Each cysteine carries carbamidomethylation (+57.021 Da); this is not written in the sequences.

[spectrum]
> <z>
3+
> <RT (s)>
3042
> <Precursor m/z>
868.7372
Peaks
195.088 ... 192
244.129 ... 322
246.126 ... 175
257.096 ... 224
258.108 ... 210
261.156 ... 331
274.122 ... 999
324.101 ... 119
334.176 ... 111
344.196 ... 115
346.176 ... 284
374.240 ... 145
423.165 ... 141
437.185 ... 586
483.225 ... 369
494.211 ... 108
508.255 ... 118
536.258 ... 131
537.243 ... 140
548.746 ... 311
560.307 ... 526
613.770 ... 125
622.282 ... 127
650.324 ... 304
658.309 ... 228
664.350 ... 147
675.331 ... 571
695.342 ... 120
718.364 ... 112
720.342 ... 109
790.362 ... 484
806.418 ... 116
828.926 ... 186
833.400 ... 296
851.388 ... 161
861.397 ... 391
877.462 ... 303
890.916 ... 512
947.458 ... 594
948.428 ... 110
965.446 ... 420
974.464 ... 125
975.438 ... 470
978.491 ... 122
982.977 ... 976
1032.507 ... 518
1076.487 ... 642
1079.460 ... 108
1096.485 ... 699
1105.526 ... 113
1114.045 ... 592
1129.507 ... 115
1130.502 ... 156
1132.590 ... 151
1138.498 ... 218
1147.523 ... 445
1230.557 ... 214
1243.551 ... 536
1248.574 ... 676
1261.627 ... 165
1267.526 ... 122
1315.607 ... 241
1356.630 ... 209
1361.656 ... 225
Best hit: GHLDNISNNMFITATNADN[Deamidated]GELNK
Posterior probability: 98%
Elemental formula: C108H170N32O41S
Calculated mass: 2603.1922 Da
Explained intensity: 52%
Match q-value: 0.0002
Source protein: Aconitate hydratase, mitochondrial (PSYICH_LOCUS15597, A0A9P0GMS2)
Position in protein: 614-637
Stretches of unproven order: G1-H2, L3-N5, S7-N9, G20-E21, N23-K24
Marked peaks:
195.09	b2
244.13	y2-NH3
261.16	y2
374.24	y3
483.23	b9 2+
537.24	b5
548.75	b10 2+
560.31	y5
613.77	b11-NH3 2+
622.28	b11 2+
650.32	b6
658.31	y6-NH3
675.33	y6
790.36	y7
833.40	b8-H2O
861.40	y8
948.43	b9-NH3
965.45	b9
975.44	y9
1076.49	y10
1079.46	b10-NH3
1096.49	b10
1129.51	y11-H2O
1130.50	y11-NH3
1147.52	y11
1230.56	y12-H2O
1243.55	b11
1248.57	y12
1356.63	b12
1361.66	y13

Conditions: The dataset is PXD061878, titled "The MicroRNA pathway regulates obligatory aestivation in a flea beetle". Organism(s): Psylliodes chrysocephalus. Experimental condition: material: whole body, adult females (pool of 4). Proteolysis was carried out with trypsin. The mass spectrometer used was Q Exactive, with HCD as the fragmentation method.